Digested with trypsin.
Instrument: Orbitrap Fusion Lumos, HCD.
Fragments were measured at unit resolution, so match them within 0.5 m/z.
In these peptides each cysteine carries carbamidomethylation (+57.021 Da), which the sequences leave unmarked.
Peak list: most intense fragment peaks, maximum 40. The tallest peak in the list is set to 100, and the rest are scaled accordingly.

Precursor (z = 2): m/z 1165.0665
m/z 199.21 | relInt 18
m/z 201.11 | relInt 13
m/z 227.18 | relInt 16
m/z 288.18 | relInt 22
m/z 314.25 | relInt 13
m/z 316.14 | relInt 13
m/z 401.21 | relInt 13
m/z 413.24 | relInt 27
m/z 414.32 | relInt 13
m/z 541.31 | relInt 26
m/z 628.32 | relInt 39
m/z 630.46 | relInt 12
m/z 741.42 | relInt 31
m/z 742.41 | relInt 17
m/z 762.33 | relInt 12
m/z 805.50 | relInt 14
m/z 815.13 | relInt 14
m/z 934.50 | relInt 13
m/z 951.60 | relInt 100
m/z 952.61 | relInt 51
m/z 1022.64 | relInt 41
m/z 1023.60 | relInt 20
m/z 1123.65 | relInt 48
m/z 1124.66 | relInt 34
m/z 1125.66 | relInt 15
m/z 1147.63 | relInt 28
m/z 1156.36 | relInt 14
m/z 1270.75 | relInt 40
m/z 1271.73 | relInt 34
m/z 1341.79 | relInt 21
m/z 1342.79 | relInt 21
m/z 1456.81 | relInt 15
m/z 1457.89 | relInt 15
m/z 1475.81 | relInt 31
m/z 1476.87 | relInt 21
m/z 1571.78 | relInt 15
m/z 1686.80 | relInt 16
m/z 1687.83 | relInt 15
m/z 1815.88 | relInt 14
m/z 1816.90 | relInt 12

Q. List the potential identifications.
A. LLSEAEDDDAFTAPILSGAHEK (99%)

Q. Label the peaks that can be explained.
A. 951.60 y9, 952.61 y9 13C, 1123.65 y11, 1022.64 y10, 1270.75 y12, 628.32 y6, 1271.73 y12 13C, 1124.66 y11 13C, 741.42 y7, 1475.81 b14, 413.24 y3, 541.31 y5, 1341.79 y13, 1476.87 b14 13C, 1342.79 y13 13C, 1023.60 y10 13C, 199.21 a2, 742.41 y7 13C, 227.18 b2, 1686.80 y16, 1571.78 y15, 1457.89 y14 13C, 1456.81 y14, 1687.83 y16 13C, 1815.88 y17, 1156.36 precursor-H2O++, 314.25 b3, 934.50 y9-NH3, 1816.90 y17 13C

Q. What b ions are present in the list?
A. b2, b3 and b14.

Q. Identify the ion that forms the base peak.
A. The annotation at m/z 951.60 is y9, which stands for the last 9 residues (PILSGAHEK), charge 1+.

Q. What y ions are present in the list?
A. y3, y5, y6, y7, y9, y10, y11, y12, y13, y14, y15, y16 and y17.

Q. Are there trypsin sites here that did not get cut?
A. Zero missed sites.